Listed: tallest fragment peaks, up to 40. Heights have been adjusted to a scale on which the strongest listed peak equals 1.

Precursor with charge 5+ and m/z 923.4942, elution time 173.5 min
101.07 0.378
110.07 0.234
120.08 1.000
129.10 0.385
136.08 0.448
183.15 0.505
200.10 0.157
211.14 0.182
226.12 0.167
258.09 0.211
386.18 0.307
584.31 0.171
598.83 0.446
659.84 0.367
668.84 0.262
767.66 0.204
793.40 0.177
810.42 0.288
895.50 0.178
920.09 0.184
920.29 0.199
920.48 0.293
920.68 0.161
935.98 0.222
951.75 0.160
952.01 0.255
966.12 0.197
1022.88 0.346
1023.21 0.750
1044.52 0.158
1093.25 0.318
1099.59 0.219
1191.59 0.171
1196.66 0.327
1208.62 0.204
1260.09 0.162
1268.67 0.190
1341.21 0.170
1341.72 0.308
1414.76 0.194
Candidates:
  QANLVHFPPGFQPIPC[Carbamidomethyl]KPLFFDLALNHVAFPPLEDKLEQK via the M+1 peak (prob. 55%)
Assignments: 1099.59 = y9 | 1196.66 = y10 +P | 598.83 = y10++ | 1414.76 = y12 +AF | 1341.21 = y23++ | 1022.88 = y26+++ +PC[Carbamidomethyl]K | 200.10 = b2 +QA | 810.42 = b7 | 1208.62 = b11 | 668.84 = b12++ +Q | 129.10 = y1-H2O | 793.40 = b7-NH3 | 1044.52 = b10-NH3 | 1191.59 = b11-NH3 | 659.84 = b12-H2O++ | 101.07 = a1 | 183.15 = int(PI-CO) | 211.14 = int(PI) | 226.12 = int(QP) | 258.09 = int(PC[Carbamidomethyl]) | 386.18 = int(PC[Carbamidomethyl]K) | 110.07 = immonium H | 120.08 = immonium F | 1023.21 = y26+++ M+1 | 1341.72 = y23++ M+1

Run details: Taxon: Homo sapiens. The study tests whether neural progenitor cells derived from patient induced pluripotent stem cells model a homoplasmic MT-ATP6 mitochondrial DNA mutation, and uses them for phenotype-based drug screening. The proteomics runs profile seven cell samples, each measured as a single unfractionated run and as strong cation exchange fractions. Digestion: trypsin. Fragmentation used: HCD.